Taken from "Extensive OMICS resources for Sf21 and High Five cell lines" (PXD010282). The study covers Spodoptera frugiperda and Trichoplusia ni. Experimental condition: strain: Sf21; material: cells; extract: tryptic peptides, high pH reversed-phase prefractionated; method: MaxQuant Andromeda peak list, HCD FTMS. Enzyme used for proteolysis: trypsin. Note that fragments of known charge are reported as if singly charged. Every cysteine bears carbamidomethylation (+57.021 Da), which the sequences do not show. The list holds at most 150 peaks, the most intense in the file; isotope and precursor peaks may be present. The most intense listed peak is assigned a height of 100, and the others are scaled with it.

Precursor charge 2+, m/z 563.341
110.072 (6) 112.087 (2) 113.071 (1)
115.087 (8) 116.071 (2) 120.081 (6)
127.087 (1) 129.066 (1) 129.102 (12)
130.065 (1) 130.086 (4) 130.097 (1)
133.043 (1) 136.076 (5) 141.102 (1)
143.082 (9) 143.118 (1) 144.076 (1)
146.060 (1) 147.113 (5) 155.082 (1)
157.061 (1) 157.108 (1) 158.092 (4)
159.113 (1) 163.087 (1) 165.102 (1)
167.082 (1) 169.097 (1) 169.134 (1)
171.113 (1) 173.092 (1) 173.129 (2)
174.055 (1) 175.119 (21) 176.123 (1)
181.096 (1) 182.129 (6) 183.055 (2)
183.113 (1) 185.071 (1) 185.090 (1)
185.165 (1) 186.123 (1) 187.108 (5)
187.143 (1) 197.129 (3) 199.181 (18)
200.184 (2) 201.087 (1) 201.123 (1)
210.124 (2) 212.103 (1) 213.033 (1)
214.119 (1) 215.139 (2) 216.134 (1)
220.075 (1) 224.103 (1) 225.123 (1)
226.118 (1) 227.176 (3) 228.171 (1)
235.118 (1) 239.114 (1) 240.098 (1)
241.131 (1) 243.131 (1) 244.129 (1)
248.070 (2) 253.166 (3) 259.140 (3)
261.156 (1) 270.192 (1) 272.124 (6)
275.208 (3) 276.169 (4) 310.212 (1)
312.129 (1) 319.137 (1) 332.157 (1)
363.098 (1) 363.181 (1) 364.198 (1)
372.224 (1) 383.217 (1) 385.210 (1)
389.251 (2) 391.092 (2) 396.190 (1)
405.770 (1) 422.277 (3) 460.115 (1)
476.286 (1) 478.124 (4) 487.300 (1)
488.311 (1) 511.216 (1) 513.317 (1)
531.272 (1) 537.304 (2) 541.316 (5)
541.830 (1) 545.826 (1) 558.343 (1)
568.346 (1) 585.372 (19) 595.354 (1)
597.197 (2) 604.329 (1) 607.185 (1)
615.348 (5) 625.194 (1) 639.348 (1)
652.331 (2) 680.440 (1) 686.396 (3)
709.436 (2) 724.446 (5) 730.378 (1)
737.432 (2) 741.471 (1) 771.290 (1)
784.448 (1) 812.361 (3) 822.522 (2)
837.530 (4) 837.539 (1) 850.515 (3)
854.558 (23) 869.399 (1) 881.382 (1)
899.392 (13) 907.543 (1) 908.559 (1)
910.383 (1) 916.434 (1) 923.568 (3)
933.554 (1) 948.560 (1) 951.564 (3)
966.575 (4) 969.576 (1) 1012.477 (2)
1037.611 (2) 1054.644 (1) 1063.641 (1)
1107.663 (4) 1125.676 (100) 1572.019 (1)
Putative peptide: AAELRPVLTR, probability 99%
Mods: none | Molecular formula: C49H88N16O14 | Share of listed intensity explained: 54% | Precursor neutral mass: 1124.667 Da | Order not fixed by the main ion series: P6-V7
Ions assigned:
m/z 175.119: y1 +R
m/z 276.169: y2 +T
m/z 389.251: y3 +L
m/z 585.372: y5 +PV
m/z 741.471: y6 +R
m/z 854.558: y7 +L
m/z 1054.644: y9 +AE
m/z 143.082: b2 +AA
m/z 272.124: b3 +E
m/z 385.210: b4 +L
m/z 737.432: b7 +RPV
m/z 850.515: b8 +L
m/z 951.564: b9 +T
m/z 476.286: b9^2
m/z 157.108: y1-H2O
m/z 158.092: y1-NH3
m/z 259.140: y2-NH3
m/z 372.224: y3-NH3
m/z 568.346: y5-NH3
m/z 724.446: y6-NH3
m/z 837.530: y7-NH3
m/z 966.575: y8-NH3
m/z 1037.611: y9-NH3
m/z 933.554: b9-H2O
m/z 115.087: a2
m/z 244.129: a3
m/z 709.436: a7
m/z 822.522: a8
m/z 923.568: a9
m/z 1125.676: precursor
m/z 310.212: PVL internal
m/z 112.087: R-NH3 immonium
m/z 176.123: y1+i